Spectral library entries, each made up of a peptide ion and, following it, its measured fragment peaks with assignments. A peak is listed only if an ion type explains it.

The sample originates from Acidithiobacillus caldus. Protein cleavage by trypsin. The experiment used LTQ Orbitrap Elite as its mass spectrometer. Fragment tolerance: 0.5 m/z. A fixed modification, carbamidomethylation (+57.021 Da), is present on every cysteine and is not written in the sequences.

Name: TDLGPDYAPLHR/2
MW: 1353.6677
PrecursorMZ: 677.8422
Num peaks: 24
217.1 33 b2
359.2 34 a4
369.2 19 b4-H2O
378.8 22 y6^2
387.2 78 b4
484.8 453 y8^2
513.3 344 y9^2
522.4 822 y4
523.4 153 y4 iso1
569.9 872 y10^2
593.4 670 y5
599.3 195 b6
668.9 999 p-H2O^2
744.4 58 b7-H2O
756.5 488 y6
757.5 174 y6 iso1
815.4 74 b8-H2O
833.5 297 b8
968.6 478 y8
969.6 300 y8 iso1
1025.6 187 y9
1026.6 98 y9 iso1
1180.7 85 b11
1181.7 41 b11 iso1
Assignment confidence: firm

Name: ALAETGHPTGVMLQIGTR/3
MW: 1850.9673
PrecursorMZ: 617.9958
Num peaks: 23
185.0 79 b2
256.1 45 b3
316.2 141 y3-NH3
333.2 310 y3
409.7 81 y7^2
446.3 367 y4
447.3 135 y4 iso1
517.8 101 b11^2
557.3 367 y5-NH3
574.3 412 y5
583.3 238 b12^2
639.9 148 b13^2
687.5 163 y6
703.9 367 b14^2
760.4 398 b15^2
798.9 252 y15^2
825.4 149 y16-H2O^2
834.4 999 y16^2
1034.5 116 b11
1035.5 57 b11 iso1
1165.6 53 b12
1166.6 29 b12 iso1
1278.5 36 b13
Assignment confidence: firm